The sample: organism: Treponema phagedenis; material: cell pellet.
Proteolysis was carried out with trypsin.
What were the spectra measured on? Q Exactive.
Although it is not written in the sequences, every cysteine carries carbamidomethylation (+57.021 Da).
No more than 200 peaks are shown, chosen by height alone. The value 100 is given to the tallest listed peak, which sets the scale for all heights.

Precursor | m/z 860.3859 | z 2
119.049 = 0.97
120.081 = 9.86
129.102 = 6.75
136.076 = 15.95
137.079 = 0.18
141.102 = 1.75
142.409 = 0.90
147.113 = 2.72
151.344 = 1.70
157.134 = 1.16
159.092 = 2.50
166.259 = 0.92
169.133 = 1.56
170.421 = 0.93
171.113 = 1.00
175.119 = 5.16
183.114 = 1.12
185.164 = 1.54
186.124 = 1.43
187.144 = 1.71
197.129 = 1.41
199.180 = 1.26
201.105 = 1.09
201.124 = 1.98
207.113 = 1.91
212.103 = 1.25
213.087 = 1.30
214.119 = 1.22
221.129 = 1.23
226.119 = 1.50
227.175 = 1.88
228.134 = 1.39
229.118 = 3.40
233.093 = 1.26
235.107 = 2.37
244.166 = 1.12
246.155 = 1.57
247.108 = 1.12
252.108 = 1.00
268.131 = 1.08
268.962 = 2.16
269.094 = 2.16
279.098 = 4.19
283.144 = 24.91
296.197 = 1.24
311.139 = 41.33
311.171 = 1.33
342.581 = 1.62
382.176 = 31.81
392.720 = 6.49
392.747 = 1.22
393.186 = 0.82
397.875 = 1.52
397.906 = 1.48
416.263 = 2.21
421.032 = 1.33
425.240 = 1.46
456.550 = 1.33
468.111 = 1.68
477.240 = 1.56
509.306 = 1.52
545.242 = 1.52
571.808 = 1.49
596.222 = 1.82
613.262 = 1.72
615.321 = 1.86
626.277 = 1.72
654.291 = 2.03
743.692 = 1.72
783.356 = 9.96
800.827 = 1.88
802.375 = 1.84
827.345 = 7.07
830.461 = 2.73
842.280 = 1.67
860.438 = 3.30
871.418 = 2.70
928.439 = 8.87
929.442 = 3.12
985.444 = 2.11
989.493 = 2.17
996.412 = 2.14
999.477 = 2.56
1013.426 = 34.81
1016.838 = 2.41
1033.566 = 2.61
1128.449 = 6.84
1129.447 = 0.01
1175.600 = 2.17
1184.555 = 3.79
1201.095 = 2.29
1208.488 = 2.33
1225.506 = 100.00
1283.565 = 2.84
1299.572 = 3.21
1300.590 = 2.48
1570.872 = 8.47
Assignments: 175.119 [y1 +R] | 626.277 [y5] | 827.345 [y7 +NS] | 1013.426 [y8 +W] | 1128.449 [y9 +D] | 1225.506 [y10 +P] | 613.262 [y10^2] | 311.139 [b2 +FY] | 382.176 [b3 +A] | 1208.488 [y10-NH3] | 283.144 [a2] | 207.113 [int. YA-CO] | 213.087 [int. PD] | 235.107 [int. YA] | 120.081 [F immonium] | 136.076 [Y immonium] | 159.092 [W immonium] | 137.079 [Y immonium 13C] | 1129.447 [y9 13C]
Best candidate: FYAIPDWNSSCGFR
Estimated probability: 99%
PTMs: only the fixed ones
Error: +3.6 ppm
Bond coverage: 8 of 13
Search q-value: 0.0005
Precursor neutral mass: 1718.757 Da